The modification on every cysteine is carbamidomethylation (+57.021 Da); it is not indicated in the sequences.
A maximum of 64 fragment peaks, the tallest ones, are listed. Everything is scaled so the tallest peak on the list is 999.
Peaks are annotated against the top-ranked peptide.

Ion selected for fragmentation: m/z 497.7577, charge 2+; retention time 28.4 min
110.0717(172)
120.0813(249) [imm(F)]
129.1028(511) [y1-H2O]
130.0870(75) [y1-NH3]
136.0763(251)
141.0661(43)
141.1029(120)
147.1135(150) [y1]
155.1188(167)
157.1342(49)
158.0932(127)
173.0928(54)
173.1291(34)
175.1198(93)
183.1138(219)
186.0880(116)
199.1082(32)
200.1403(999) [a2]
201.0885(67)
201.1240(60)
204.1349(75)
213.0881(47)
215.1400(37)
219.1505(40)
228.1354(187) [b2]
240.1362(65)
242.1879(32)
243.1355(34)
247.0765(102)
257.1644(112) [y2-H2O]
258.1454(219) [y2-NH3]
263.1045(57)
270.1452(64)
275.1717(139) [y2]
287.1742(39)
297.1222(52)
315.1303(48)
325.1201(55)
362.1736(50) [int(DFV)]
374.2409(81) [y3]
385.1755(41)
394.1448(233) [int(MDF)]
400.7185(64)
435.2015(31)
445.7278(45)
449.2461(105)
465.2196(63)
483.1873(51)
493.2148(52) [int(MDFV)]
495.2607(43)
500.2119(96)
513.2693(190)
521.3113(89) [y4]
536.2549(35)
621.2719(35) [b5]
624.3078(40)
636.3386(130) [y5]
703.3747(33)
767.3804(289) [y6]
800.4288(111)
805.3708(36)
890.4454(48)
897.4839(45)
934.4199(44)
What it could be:
- NIMDFVQK - near certain, 99%
Modified residues: none; Chemical formula: C44H71N11O13S; Calculated monoisotopic mass: 993.4954 Da; Share of listed intensity explained: 51%; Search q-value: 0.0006; Species: Homo sapiens; Neutral mass: 993.501 Da

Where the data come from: The sample comes from Homo sapiens. Sample conditions: strain: 293T; material: cell lysate; genotype: FLAG-DDHD2 overexpression; treatment: oleic acid; extract: anti-FLAG immunoprecipitation. Protease used: trypsin. The mass spectrometer used was Orbitrap Fusion Lumos, with HCD as the fragmentation method.